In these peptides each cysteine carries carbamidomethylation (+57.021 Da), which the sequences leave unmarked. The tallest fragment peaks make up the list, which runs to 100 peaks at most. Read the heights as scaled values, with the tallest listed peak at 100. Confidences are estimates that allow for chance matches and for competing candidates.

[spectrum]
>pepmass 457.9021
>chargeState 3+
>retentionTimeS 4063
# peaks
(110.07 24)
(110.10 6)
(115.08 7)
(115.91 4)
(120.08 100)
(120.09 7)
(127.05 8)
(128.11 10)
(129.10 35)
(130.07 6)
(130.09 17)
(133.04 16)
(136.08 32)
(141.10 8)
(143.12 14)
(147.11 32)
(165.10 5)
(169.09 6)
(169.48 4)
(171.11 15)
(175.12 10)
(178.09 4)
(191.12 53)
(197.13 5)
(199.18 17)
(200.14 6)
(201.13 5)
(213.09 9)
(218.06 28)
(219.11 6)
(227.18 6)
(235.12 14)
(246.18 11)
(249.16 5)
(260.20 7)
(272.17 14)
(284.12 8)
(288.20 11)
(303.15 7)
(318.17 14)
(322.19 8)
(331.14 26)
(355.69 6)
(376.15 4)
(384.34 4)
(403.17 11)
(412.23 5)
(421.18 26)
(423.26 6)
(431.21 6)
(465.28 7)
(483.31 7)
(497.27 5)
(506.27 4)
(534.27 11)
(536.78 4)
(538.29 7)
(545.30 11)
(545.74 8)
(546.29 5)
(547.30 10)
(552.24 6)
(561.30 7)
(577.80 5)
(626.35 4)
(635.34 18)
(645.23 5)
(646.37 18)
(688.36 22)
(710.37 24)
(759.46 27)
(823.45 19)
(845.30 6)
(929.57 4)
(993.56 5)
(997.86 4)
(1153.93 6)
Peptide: AFCGILYM(ox)KPR - confident
Molecular formula: C62H98N16O15S2 | Mass error: +0.4 ppm | Cleavages seen: 7 of 10 | Measured neutral mass: 1370.684 Da | Order taken from the database: A1-F2, G4-I5, M8-K9
Ions assigned:
175.12: y1
272.17: y2
547.30: y4
710.37: y5
355.69: y5^2
823.45: y6
412.23: y6^2
993.56: y8
497.27: y8^2
219.11: b2
646.37: y5-64
465.28: y8-64^2
191.12: a2
331.14: int CGI
120.08: F immonium
133.04: C(cam) immonium
136.08: Y immonium

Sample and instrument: enzyme=trypsin. Peptide fragmentation: HCD.